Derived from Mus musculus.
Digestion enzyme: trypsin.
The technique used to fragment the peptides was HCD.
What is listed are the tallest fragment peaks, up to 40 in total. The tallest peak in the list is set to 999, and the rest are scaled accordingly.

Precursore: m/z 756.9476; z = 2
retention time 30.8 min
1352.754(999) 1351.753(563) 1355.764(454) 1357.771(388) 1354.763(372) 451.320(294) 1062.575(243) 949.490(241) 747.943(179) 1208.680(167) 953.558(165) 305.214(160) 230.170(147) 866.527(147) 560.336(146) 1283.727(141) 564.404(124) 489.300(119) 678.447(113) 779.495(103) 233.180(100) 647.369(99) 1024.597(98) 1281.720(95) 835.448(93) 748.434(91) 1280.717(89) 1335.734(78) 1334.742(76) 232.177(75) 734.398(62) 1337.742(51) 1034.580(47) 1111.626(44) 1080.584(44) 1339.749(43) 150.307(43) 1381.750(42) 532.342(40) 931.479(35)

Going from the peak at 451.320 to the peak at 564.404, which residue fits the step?
Gap 113.084: leucine or isoleucine (L/I), residue mass 113.084.

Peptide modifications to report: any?
Yes, the peptide bears a TMTpro tag on the N-terminus and a TMTpro tag on K8.

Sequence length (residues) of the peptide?
Residues: 8.

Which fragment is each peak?
451.320	y1
564.404	y2
678.447	y3
779.495	y4
866.527	y5
647.369	b3
734.398	b4
835.448	b5
949.490	b6
1062.575	b7
931.479	b6-H2O
1034.580	a7
747.943	parent-H2O^2+
748.434	parent-NH3^2+
305.214	cleaved tag

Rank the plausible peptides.
[TMTpro]-LDNSTNLK[TMTpro]
Est. probability: 0.98